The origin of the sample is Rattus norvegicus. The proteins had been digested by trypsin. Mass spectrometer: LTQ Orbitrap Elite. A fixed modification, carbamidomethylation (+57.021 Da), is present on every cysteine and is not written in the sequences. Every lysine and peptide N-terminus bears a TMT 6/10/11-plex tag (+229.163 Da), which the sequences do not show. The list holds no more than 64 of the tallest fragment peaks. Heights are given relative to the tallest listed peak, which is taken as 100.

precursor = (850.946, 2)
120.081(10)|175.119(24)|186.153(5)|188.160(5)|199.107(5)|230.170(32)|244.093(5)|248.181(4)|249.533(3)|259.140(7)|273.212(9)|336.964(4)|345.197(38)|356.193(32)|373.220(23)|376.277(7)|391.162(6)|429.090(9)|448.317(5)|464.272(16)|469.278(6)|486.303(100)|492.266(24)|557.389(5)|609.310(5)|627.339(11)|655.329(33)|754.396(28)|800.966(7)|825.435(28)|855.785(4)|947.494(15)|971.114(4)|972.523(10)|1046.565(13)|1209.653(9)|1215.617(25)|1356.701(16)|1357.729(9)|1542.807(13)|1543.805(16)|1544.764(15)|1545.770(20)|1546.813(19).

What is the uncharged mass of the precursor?
1699.877 Da, i.e. (m/z − 1.00728) × 2.

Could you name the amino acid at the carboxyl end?
That is arginine (R).

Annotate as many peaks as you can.
175.119 -> y1+; 373.220 -> y3+; 486.303 -> y4+; 947.494 -> y8+; 1046.565 -> y9+; 1356.701 -> y11+; 345.197 -> b1+; 492.266 -> b2+; 655.329 -> b3+; 754.396 -> b4+; 825.435 -> b5+; 259.140 -> y2-NH3+; 356.193 -> y3-NH3+; 469.278 -> y4-NH3+; 464.272 -> a2+; 627.339 -> a3+; 199.107 -> internal-PT; 244.093 -> internal-QD; 391.162 -> internal-FQD; 120.081 -> F immonium; 230.170 -> tag ion

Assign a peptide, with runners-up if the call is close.
DFYVAFQDLPTR
Certainty: 0.99